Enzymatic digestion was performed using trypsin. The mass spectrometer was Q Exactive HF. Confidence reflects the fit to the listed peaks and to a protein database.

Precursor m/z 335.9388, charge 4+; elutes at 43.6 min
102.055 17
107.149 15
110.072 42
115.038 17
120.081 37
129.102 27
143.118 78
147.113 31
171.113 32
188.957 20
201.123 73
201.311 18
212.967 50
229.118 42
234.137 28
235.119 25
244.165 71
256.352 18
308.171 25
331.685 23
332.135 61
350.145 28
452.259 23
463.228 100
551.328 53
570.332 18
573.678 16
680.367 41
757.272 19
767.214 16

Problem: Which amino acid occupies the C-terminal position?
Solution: Lysine, K.

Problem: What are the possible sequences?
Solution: HPDLVVEVAHPK, probability 99%

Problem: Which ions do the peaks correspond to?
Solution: E immonium at 102.055 | H immonium at 110.072 | y1-H2O at 129.102 | internal VA-CO at 143.118 | y1 at 147.113 | internal VA at 171.113 | internal DL-CO at 201.123 | internal DL at 229.118 | b2 at 235.119 | y2 at 244.165 | internal VAH at 308.171 | p-NH3++++ at 331.685 | b3-H2O at 332.135 | b3 at 350.145 | y4 at 452.259 | b4 at 463.228 | y5 at 551.328 | y6 at 680.367

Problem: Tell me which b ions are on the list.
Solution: b2, b3 and b4.

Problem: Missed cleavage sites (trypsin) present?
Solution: Zero.

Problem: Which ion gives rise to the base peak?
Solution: The signal at m/z 463.228 is annotated b4: the first 4 residues (HPDL), charge 1+.

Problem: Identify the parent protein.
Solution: Aspartate dehydrogenase domain-containing protein (ASPDH, A0AAA9RUK0), residues 229 to 240.